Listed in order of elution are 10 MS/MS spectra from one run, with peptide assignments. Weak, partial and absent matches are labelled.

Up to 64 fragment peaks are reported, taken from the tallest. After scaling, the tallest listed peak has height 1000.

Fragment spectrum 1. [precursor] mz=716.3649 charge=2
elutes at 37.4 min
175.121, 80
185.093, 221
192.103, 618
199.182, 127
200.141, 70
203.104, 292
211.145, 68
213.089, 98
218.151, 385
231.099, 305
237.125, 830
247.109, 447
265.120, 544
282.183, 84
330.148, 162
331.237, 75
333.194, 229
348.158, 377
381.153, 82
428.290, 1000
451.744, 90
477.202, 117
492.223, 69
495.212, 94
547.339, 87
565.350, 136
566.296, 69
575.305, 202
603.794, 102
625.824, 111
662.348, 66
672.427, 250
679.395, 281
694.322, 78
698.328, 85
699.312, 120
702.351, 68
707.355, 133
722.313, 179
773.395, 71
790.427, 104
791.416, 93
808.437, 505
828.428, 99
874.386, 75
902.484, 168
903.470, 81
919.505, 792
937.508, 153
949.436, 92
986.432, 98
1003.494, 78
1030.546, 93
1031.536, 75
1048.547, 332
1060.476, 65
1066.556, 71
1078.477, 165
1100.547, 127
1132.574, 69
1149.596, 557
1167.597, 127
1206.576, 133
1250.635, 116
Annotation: no assignments
Best hit: unassigned
Precursor neutral mass: 1430.715 Da

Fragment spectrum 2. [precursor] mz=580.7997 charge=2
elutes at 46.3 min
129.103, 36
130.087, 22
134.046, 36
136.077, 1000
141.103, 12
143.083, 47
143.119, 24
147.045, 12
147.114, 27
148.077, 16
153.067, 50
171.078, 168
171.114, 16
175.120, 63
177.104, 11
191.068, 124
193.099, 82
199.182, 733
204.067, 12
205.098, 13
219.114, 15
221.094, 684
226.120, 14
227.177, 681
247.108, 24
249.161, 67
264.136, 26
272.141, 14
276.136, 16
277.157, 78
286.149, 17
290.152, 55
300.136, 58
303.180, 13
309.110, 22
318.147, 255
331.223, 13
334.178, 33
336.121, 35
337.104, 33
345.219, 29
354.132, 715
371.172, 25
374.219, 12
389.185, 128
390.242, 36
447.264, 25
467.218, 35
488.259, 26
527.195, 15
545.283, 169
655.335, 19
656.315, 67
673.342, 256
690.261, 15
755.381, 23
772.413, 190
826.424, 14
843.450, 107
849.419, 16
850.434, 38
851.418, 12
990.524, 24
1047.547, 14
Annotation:
175.120  y1 +R
303.180  y2 +Q
374.219  y3 +A
545.283  y5 +GN
772.413  y7 +VQ
843.450  y8 +A
990.524  y9 +F
1047.547  y10 +G
171.078  b2 +(ac)-AG
318.147  b3 +F
389.185  b4 +A
488.259  b5 +V
673.342  b7 +QG
755.381  y7-NH3
826.424  y8-NH3
153.067  b2-H2O
300.136  b3-H2O
371.172  b4-H2O
656.315  b7-NH3
143.083  a2
290.152  a3
276.136  int. GFA
Best hit: (ac)-AGFAVQGNAQR
How sure: moderate, 80%
Precursor neutral mass: 1159.585 Da

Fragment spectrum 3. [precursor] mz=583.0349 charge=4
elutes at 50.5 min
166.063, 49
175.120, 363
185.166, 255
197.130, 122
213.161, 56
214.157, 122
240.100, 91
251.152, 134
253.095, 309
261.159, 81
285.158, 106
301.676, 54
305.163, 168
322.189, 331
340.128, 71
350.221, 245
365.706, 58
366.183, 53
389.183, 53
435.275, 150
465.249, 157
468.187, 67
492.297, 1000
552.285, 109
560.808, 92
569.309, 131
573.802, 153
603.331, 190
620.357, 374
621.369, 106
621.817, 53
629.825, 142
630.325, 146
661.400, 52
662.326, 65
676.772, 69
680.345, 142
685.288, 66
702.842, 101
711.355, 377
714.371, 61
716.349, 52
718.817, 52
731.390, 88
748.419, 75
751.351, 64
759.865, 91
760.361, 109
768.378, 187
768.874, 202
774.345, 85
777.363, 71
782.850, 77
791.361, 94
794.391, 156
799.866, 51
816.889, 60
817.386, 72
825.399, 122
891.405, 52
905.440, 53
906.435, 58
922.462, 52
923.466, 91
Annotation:
175.120  y1 +R
322.189  y2 +F
435.275  y3 +L
492.297  y4 +G
620.357  y5 +Q
748.419  y6 +Q
629.825  y10++
711.355  y11++ +Y
768.378  y12++ +N
825.399  y13++ +N
213.161  b2 +VI
350.221  b3 +H
465.249  b4 +D
552.285  b5 +S
680.345  b6 +Q
794.391  b7 +N
791.361  b13++
305.163  y2-NH3
603.331  y5-NH3
731.390  y6-NH3
702.842  y11-NH3++
759.865  y12-NH3++
816.889  y13-NH3++
662.326  b6-H2O
777.363  b7-NH3
389.183  b7-NH3++
891.405  b8-NH3
718.817  b12-NH3++
782.850  b13-NH3++
185.166  a2
251.152  int. IH
253.095  int. HD
340.128  int. HDS
468.187  int. HDSQ
630.325  y10++ isotope
760.361  y12-NH3++ isotope
768.874  y12++ isotope
817.386  y13-NH3++ isotope
Best hit: VIHDSQNNYD(-h2o)REQQQGLFR
How sure: weak, 60%
Other candidates: VIHDSQNNYDRE(-h2o)QQQGLFR [very weak, 25%]
Protein's organism: Bombyx mori; Precursor neutral mass: 2328.110 Da

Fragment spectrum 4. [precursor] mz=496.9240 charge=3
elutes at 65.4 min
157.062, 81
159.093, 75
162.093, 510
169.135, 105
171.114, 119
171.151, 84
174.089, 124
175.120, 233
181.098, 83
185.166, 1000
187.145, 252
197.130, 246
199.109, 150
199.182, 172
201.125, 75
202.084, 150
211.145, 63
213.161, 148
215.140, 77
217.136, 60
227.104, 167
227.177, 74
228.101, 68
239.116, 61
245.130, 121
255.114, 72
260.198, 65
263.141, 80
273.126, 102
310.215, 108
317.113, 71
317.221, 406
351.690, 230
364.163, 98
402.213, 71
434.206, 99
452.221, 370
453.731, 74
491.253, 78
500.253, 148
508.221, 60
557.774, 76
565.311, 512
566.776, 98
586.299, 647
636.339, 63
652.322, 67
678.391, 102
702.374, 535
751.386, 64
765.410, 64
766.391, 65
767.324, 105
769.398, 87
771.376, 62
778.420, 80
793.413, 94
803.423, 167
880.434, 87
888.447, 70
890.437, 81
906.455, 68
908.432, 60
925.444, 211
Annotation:
260.198  y2 +IK
317.221  y3 +G
769.398  y6 +YAW(diox)
906.455  y7 +H
453.731  y7++
566.776  y9++ +PE
213.161  b2 +VI
557.774  y9-H2O++
185.166  a2
491.253  parent-NH3+++
364.163  int. PEH
159.093  Imm-W
Best hit: VIGSPEHYAW(diox)GIK
How sure: moderate, 65%
Precursor neutral mass: 1487.750 Da

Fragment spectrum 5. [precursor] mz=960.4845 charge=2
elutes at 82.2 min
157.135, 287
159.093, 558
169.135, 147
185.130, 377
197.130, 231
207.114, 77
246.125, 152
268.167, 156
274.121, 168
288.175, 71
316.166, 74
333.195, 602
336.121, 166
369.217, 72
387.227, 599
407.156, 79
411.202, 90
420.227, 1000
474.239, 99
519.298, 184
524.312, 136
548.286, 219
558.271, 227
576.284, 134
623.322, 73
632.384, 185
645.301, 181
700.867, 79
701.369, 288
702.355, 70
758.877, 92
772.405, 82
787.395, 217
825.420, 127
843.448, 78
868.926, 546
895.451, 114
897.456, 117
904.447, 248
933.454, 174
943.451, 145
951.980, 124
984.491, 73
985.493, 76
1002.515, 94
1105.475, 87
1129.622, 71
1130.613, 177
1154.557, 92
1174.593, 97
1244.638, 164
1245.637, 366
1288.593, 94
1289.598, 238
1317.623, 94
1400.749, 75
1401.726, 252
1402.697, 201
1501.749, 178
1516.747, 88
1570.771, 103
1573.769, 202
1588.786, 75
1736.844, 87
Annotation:
333.195  y2 +WK
420.227  y3 +S
519.298  y4 +V
632.384  y5 +L
1129.622  y9
1244.638  y10 +D
700.867  y12++ +GV
185.130  b2 +IA
1288.593  b12
316.166  y2-NH3
984.491  y8-NH3
157.135  a2
951.980  parent-NH3++
336.121  int. YGD
159.093  Imm-W
985.493  y8-NH3 isotope
Best hit: IAYGDGVDKH(ox)TDLVSWK
How sure: moderate, 70%
Precursor neutral mass: 1918.954 Da

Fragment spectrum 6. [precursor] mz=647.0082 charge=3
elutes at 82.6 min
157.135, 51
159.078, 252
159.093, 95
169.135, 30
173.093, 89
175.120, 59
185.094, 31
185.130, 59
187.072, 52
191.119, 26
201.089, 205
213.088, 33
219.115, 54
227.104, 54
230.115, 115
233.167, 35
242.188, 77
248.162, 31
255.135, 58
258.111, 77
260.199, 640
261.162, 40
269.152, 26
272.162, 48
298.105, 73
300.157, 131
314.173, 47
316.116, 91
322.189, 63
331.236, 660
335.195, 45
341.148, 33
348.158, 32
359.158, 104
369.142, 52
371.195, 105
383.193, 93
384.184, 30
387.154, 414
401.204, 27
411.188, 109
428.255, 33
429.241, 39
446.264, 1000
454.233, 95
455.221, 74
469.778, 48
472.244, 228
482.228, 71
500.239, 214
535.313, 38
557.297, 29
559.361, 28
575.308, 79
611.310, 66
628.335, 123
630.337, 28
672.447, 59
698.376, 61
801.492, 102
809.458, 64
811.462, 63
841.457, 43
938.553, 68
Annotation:
248.162  y2 +TK
335.195  y3 +S
535.313  y5 +SL
698.376  y6 +Y
811.462  y7 +L
841.457  y15++
258.111  b2 +(cam)-AE
159.093  y3-H2O++
809.458  y15-CH4SO++
230.115  a2
Best hit: (cam)-AEAM(ox)RPAQSILYSLSTK
How sure: very weak, 35%
Precursor neutral mass: 1938.003 Da

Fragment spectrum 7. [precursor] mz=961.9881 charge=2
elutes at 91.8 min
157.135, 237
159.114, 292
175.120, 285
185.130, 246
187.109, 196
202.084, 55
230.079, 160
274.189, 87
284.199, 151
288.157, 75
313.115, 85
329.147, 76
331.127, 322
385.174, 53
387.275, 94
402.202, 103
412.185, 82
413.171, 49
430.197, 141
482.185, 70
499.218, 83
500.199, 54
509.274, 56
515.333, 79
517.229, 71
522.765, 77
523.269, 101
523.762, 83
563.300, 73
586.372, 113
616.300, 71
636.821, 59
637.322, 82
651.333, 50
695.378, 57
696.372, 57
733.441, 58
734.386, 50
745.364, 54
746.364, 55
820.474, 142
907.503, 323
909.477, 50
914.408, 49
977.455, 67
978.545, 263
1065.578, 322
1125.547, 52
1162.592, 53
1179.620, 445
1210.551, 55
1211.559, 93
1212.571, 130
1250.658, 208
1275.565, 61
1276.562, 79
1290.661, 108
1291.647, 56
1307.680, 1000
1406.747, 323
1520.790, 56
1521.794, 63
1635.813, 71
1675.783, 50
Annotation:
175.120  y1 +R
274.189  y2 +V
387.275  y3 +L
515.333  y4 +Q
586.372  y5 +A
733.441  y6 +F
820.474  y7 +S
907.503  y8 +S
978.545  y9 +A
1065.578  y10 +S
1179.620  y11 +N
1250.658  y12 +A
1307.680  y13 +G
1406.747  y14 +V
1520.790  y15 +N
1635.813  y16 +N(deam)
187.109  b2 +SV
288.157  b3 +T
517.229  b5 +N(deam)N
616.300  b6 +V
1162.592  y11-NH3
1290.661  y13-NH3
385.174  b4-H2O
499.218  b5-H2O
500.199  b5-NH3
159.114  a2
202.084  int. NS
230.079  int. N(deam)N
313.115  int. TN(deam)N-H2O
329.147  int. N(deam)NV
331.127  int. TN(deam)N
430.197  int. VTN(deam)N
1521.794  y15 isotope
Best hit: SVTN(deam)NVGANSASSFAQLVR
How sure: weak, 50%
Other candidates: SVTNN(deam)VGANSASSFAQLVR [weak, 45%]
Precursor neutral mass: 1921.962 Da

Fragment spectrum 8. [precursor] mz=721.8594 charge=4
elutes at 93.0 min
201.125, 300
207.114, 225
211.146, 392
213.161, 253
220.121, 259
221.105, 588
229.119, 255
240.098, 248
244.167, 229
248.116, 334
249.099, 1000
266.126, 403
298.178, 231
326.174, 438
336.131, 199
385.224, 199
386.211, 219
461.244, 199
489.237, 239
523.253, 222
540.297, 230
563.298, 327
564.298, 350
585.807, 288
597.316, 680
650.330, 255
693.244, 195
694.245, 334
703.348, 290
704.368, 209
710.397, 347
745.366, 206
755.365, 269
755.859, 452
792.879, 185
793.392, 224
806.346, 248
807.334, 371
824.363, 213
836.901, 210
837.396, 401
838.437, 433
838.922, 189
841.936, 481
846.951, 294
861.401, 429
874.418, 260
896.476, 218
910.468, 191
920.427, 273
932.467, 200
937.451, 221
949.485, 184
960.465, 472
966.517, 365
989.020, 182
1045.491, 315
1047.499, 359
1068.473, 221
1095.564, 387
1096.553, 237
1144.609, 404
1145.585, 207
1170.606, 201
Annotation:
597.316  y4
710.397  y5 +I
966.517  y7 +QQ
1095.564  y8 +E
793.392  y12++
841.936  y13++ +P
910.468  y14++ +H
266.126  b2 +QH
824.363  b7
937.451  b8 +I
385.224  y3-H2O
386.211  y3-NH3
949.485  y7-NH3
248.116  b2-H2O
249.099  b2-NH3
336.131  b3-NH3
694.245  b6-NH3
806.346  b7-H2O
807.334  b7-NH3
920.427  b8-NH3
1047.499  b9-H2O
755.365  b13-H2O++
755.859  b13-NH3++
836.901  b14-H2O++
837.396  b14-NH3++
201.125  int. DI-CO
211.146  int. PL
229.119  int. DI
326.174  int. PLD
489.237  int. PLDY
564.298  int. QQIH(cam)
Best hit: QHSQDDIIQHPLDYVEQQIH(cam)QQK
How sure: moderate, 70%
Precursor neutral mass: 2883.408 Da

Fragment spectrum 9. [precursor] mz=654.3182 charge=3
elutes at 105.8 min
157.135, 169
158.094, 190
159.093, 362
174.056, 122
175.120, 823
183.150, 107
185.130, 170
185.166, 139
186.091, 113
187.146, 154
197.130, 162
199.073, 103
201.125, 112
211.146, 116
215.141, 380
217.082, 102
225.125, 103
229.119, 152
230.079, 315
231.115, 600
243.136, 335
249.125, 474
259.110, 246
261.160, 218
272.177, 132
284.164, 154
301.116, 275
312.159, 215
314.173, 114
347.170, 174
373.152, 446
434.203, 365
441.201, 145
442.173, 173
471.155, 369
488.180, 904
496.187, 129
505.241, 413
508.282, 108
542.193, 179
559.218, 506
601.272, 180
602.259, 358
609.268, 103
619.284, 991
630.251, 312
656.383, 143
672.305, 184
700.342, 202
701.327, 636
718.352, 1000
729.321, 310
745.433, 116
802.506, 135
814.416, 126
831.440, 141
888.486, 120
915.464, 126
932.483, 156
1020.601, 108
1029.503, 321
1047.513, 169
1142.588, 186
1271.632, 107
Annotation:
175.120  y1 +R
347.170  y3 +GD
434.203  y4 +S
505.241  y5 +A
619.284  y6 +N
718.352  y7 +V
831.440  y8 +I
932.483  y9 +T
1047.513  y10 +D
259.110  b2 +(pyro)-EF
373.152  b3 +N
488.180  b4 +D
559.218  b5 +A
672.305  b6 +L
158.094  y1-NH3
601.272  y6-H2O
602.259  y6-NH3
700.342  y7-H2O
701.327  y7-NH3
814.416  y8-NH3
915.464  y9-NH3
1029.503  y10-H2O
1142.588  y11-H2O
1271.632  y12-H2O
471.155  b4-NH3
542.193  b5-NH3
231.115  a2
157.135  int. AL-CO
185.130  int. AL
186.091  int. NA
187.146  int. TI-CO
197.130  int. TI-H2O
199.073  int. DT-H2O
201.125  int. LD-CO
215.141  int. TI
217.082  int. DT
225.125  int. LE-H2O
229.119  int. LD
230.079  int. ND
243.136  int. LE
301.116  int. NDA
314.173  int. ALE
Best hit: (pyro)-EFNDALELDTIVNASGDR
How sure: moderate, 75%
Precursor neutral mass: 1959.933 Da

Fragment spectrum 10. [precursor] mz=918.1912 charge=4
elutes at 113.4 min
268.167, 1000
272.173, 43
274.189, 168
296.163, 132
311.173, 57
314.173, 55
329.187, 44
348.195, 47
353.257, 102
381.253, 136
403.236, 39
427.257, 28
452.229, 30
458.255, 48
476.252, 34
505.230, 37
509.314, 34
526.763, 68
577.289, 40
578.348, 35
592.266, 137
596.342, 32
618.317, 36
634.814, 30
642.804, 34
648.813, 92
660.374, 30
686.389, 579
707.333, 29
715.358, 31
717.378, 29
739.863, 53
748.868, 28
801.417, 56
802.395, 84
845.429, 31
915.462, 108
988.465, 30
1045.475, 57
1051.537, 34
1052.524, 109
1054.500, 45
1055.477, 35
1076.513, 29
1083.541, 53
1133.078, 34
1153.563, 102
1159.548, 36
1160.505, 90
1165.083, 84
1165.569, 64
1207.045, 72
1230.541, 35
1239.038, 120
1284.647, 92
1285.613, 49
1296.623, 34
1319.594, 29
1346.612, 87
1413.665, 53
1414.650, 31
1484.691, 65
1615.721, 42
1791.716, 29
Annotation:
274.189  y2 +VR
403.236  y3 +E
686.389  y6 +PSV
801.417  y7 +D
915.462  y8 +N
1052.524  y9 +H
526.763  y9++
1153.563  y10 +T
577.289  y10++
642.804  y11++ +M
1413.665  y12 +E
707.333  y12++
1484.691  y13 +A
1615.721  y14 +M
1239.038  y22++
1054.500  y28+++
268.167  b3 +(+26)-VAA
381.253  b4 +I
509.314  b5 +Q
596.342  b6 +S
1207.045  y22-CH4SO++
1230.541  y22-NH3++
353.257  a4
311.173  int. IQS-H2O
329.187  int. IQS
348.195  int. SIF
476.252  int. QSIF
Best hit: (+26)-VAAIQSIFISHPTGEMM(ox)QAMAEMTHNDPSVEVR
How sure: weak, 40%
Other candidates: (+26)-VAAIQSIFISHPTGEM(ox)MQAMAEMTHNDPSVEVR [very weak, 35%]; (+26)-VAAIQSIFISHPTGEMMQAM(ox)AEMTHNDPSVEVR [very weak, 5%]
Precursor neutral mass: 3668.736 Da

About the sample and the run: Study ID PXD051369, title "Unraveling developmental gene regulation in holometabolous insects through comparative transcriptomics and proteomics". The sample was taken from Bombyx mori. Sample conditions: material: whole animal; time: egg, freshly laid (white); stage: egg. The sample was digested using trypsin. Fragmentation was carried out by HCD, with Orbitrap Exploris 480 as the instrument.